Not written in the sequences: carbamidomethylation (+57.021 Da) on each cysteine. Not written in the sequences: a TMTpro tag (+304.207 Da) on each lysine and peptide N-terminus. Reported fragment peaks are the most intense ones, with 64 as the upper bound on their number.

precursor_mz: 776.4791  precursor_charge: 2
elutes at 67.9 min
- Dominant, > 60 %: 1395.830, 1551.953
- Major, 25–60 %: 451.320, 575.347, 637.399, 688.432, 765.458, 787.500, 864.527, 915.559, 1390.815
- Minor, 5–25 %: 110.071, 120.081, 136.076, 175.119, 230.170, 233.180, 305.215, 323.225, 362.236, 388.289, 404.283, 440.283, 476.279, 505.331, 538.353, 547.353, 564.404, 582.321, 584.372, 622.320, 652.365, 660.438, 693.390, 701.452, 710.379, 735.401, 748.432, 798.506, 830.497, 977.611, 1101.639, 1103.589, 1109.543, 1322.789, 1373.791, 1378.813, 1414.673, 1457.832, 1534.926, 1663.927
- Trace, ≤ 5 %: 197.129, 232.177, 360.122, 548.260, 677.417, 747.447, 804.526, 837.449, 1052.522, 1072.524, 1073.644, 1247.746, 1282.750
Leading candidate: GNVIVQWK [confident, 99%]
Elemental formula: C60[13C]14H120N14[15N]4O17
Intensity explained: 51%
Bond coverage: 7 of 7
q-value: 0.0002
Precursor neutral mass: 1550.944 Da
Marked peaks: 1551.953 p | 688.432 b4 | 451.320 y1 | 787.500 b5 | 575.347 b3 | 915.559 b6 | 864.527 y4 | 765.458 y3 | 637.399 y2 | 305.215 intact tag | 476.279 b2 | 547.353 a3 | 977.611 y5 | 748.432 y3-NH3 | 660.438 a4 | 1101.639 b7 | 362.236 b1 | 747.447 y3-H2O | 1073.644 a7

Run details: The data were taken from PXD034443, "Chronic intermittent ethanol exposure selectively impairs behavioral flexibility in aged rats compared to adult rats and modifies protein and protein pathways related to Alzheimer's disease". The sample under study is from Rattus norvegicus. Experimental condition: material: hippocampus; time: young adult (8 weeks old at start); tmt mix: ethanol gavage and water gavage rats; fraction: 16. The peptides come from proteins digested with trypsin. The mass spectrometer was Q Exactive HF.